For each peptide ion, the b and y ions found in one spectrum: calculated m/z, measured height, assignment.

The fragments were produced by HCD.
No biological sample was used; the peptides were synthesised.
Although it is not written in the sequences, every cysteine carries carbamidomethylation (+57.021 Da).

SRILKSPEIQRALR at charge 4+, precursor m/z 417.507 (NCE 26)
175.119|3 y(1)
200.139|1 b(5)+++
215.138|1 y(5)+++
244.140|3 b(2)
258.174|1 y(4)++
288.203|1 y(2)
299.705|2 b(5)++
322.204|3 y(5)++
328.198|58 y(8)+++
342.210|1 b(9)+++
343.221|30 b(6)++
357.209|18 y(9)+++
359.240|1 y(3)
378.746|12 y(6)++
391.748|1 b(7)++
399.907|2 y(10)+++
436.930|1 b(11)+++
437.602|1 y(11)+++
443.267|19 y(7)++
456.269|2 b(8)++
460.609|1 b(12)+++
470.309|22 b(4)
475.296|1 y(12)+++
491.793|100 y(8)++
498.303|1 b(13)+++
512.811|1 b(9)++
535.309|43 y(9)++
598.404|22 b(5)
655.899|1 y(11)++
685.436|3 b(6)

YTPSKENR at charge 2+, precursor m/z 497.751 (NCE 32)
175.119|20 y(1)
265.118|12 b(2)
289.162|8 y(2)
365.696|100 y(6)++
416.220|15 y(7)++
418.204|6 y(3)
546.299|7 y(4)
633.331|22 y(5)
730.384|69 y(6)

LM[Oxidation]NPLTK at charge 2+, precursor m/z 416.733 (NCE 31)
147.113|32 y(1)
229.652|1 y(4)++
248.160|56 y(2)
261.127|32 b(2)
360.191|5 y(6)++
361.245|12 y(3)
375.170|19 b(3)
458.297|100 y(4)
472.222|12 b(4)
572.340|91 y(5)
585.307|3 b(5)
686.354|2 b(6)
719.376|80 y(6)

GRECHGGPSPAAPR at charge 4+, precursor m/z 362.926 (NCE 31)
136.589|4 y(2)++
175.119|48 y(1)
256.153|24 y(5)++
272.172|65 y(2)
320.635|12 b(5)++
343.172|5 b(3)
343.209|66 y(3)
349.145|27 b(6)++
377.656|100 b(7)++
414.246|90 y(4)
426.182|13 b(8)++
469.698|84 b(9)++
503.203|6 b(4)
511.299|20 y(5)
553.743|5 b(11)++
640.262|15 b(5)
697.283|10 b(6)
754.305|23 b(7)

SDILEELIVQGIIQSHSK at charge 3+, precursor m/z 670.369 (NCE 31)
147.113|16 y(1)
203.066|35 b(2)
234.145|16 y(2)
316.150|100 b(3)
371.204|10 y(3)
429.234|20 b(4)
458.236|23 y(4)
548.809|22 y(10)++
558.277|12 b(5)
586.294|27 y(5)
605.351|23 y(11)++
661.893|22 y(12)++
687.320|10 b(6)
699.378|36 y(6)
726.414|43 y(13)++
790.936|73 y(14)++
800.404|10 b(7)
812.462|10 y(7)
847.478|75 y(15)++
869.484|89 y(8)
904.020|18 y(16)++
997.543|54 y(9)
1096.611|69 y(10)
1209.695|26 y(11)

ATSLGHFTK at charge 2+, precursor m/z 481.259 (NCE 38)
147.113|43 y(1)
173.092|43 b(2)
248.160|31 y(2)
260.124|2 b(3)
266.648|5 y(4)++
295.158|7 y(5)++
351.700|14 y(6)++
395.216|68 y(7)++
445.740|4 y(8)++
532.288|28 y(4)
567.289|4 b(6)
589.309|100 y(5)
702.393|38 y(6)
714.357|1 b(7)
789.425|57 y(7)
890.473|7 y(8)

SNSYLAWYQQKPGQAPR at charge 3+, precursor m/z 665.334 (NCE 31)
175.119|10 y(1)
272.172|12 y(2)
343.209|6 y(3)
377.222|4 y(7)++
505.281|5 y(9)++
586.812|35 y(10)++
625.342|100 y(6)
679.852|25 y(11)++
753.437|18 y(7)
881.495|15 y(8)
1009.554|14 y(9)
1172.617|10 y(10)